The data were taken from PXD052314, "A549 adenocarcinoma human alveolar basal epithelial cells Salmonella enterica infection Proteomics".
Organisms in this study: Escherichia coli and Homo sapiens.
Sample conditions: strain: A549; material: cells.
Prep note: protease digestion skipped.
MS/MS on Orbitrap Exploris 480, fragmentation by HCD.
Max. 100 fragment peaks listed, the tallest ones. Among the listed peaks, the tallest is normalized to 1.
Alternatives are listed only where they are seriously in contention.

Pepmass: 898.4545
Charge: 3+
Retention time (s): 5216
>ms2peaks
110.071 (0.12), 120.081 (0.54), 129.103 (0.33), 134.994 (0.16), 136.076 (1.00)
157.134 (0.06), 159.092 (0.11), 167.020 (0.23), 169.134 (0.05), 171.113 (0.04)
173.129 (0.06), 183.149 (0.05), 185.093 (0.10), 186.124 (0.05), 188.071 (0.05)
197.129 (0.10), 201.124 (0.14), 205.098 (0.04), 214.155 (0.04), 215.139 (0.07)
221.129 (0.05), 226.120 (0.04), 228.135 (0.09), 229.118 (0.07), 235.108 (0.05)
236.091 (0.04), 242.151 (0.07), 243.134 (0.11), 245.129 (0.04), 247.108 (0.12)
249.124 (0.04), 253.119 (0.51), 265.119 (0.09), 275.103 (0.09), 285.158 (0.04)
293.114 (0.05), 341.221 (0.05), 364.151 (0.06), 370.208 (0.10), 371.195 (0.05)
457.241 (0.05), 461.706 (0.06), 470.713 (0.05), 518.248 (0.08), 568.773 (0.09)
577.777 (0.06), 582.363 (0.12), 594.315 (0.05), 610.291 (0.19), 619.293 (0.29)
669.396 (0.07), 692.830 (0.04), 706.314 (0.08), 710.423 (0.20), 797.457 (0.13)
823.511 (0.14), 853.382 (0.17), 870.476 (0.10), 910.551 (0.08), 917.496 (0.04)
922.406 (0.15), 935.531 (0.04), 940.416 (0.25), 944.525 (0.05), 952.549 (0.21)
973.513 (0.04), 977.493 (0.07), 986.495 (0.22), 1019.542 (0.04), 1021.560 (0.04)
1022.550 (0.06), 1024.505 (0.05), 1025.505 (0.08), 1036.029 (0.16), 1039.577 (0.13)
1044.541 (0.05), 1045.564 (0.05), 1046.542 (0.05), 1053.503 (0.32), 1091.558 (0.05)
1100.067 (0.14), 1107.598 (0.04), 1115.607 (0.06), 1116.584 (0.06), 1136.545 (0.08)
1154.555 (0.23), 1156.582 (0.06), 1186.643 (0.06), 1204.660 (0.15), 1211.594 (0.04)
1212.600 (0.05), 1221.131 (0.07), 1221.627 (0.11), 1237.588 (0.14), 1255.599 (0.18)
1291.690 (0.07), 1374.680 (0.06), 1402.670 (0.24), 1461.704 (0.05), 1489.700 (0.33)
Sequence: [+42.0106]-AERGYSFSLTTFSPSGKLVQIEYA (near certain)
Modifications: acetylation on the N-terminus
Molecular formula: C123H185N29O39
Intensity explained: 69%
Bonds covered: 14 of 23
Protein: Proteasome subunit alpha type-2 (PSMA2, P25787)
Measured neutral mass: 2692.342 Da
Stretches of unproven order: A1-Y5, S15-L18, I21-E22, Y23-A24
Ion assignments: 253.119 is y2; 1107.598 is y10; 1204.660 is y11; 1291.690 is y12; 619.293 is b5; 706.314 is b6; 853.382 is b7; 940.416 is b8; 470.713 is b8++; 1053.503 is b9; 1154.555 is b10; 577.777 is b10++; 1255.599 is b11; 1402.670 is b12; 1489.700 is b13; 986.495 is b18++; 1036.029 is b19++; 1100.067 is b20++; 1221.131 is b22++; 235.108 is y2-H2O; 364.151 is y3-H2O; 1186.643 is y11-H2O; 594.315 is y11-NH3++; 922.406 is b8-H2O; 461.706 is b8-H2O++; 518.248 is b9-H2O++; 1136.545 is b10-H2O; 568.773 is b10-H2O++; 1237.588 is b11-H2O; 692.830 is b12-H2O++; 977.493 is b18-H2O++; 1091.558 is b20-NH3++; 1212.600 is b22-NH3++; 1025.505 is a9; 1374.680 is a12; 1461.704 is a13; 173.129 is int SL-CO; 185.093 is int SP; 186.124 is int GK; 197.129 is int LT-H2O; 201.124 is int SL; 214.155 is int QI-CO; 215.139 is int LT; 221.129 is int TF-CO; 228.135 is int VQ; 242.151 is int QI; 243.134 is int IE; 249.124 is int TF; 265.119 is int EY-CO; 275.103 is int EY-H2O; 293.114 is int EY; 341.221 is int LVQ; 370.208 is int PSGK; 371.195 is int QIE; 582.363 is int PSGKLV; 120.081 is F immonium; 136.076 is Y immonium; 1221.627 is b22++ iso1